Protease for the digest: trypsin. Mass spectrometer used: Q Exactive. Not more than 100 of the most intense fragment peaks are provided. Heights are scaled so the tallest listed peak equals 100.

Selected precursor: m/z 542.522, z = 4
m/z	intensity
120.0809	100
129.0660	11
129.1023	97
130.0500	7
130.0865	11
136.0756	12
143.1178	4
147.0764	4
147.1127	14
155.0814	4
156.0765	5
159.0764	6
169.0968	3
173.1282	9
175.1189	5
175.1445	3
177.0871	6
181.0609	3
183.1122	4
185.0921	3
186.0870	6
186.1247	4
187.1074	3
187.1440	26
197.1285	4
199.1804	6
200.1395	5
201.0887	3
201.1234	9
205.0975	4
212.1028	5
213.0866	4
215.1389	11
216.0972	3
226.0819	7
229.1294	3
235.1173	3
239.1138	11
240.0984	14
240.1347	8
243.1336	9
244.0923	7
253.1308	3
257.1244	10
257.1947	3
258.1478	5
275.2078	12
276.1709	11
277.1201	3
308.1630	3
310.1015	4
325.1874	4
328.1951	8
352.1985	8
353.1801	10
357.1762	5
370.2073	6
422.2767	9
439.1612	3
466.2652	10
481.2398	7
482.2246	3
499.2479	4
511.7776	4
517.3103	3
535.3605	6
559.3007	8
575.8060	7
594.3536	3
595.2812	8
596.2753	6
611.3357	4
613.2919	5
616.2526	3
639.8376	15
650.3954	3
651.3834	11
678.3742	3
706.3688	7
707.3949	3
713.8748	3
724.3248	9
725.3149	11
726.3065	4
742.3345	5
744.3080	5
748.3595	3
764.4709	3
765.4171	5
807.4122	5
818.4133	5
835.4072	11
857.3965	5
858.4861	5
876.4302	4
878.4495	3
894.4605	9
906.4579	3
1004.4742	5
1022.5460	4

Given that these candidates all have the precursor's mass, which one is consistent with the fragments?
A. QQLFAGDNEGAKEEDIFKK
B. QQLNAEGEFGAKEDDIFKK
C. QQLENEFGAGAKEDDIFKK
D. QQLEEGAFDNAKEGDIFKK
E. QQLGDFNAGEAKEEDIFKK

C fits best.

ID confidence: 0.99
Peak identities: 120.0809 [immonium F]; 129.0660 [internal GA]; 129.1023 [y_1-H2O]; 130.0865 [y_1-NH3]; 147.1127 [y_1]; 186.0870 [internal GAG]; 200.1395 [internal AK]; 205.0975 [internal FG]; 215.1389 [internal LE-CO]; 216.0972 [internal EN-CO]; 226.0819 [internal EN-H2O]; 229.1294 [a_2]; 239.1138 [b_2-H2O]; 240.0984 [b_2-NH3]; 243.1336 [internal LE]; 244.0923 [internal EN]; 257.1244 [b_2]; 257.1947 [y_2-H2O]; 275.2078 [y_2]; 276.1709 [internal FK]; 277.1201 [internal EF]; 328.1951 [internal AGAK]; 352.1985 [b_3-H2O]; 353.1801 [b_3-NH3]; 357.1762 [internal LEN]; 370.2073 [b_3]; 422.2767 [y_3]; 481.2398 [b_4-H2O]; 482.2246 [b_4-NH3]; 499.2479 [b_4]; 511.7776 [y_8^2]; 535.3605 [y_4]; 575.8060 [y_10^2]; 595.2812 [b_5-H2O]; 596.2753 [b_5-NH3]; 611.3357 [y_11^2]; 613.2919 [b_5]; 639.8376 [y_12^2]; 650.3954 [y_5]; 724.3248 [b_6-H2O]; 725.3149 [b_6-NH3]; 742.3345 [b_6]; 765.4171 [y_6]; 876.4302 [y_7-H2O]; 894.4605 [y_7]; 1022.5460 [y_8]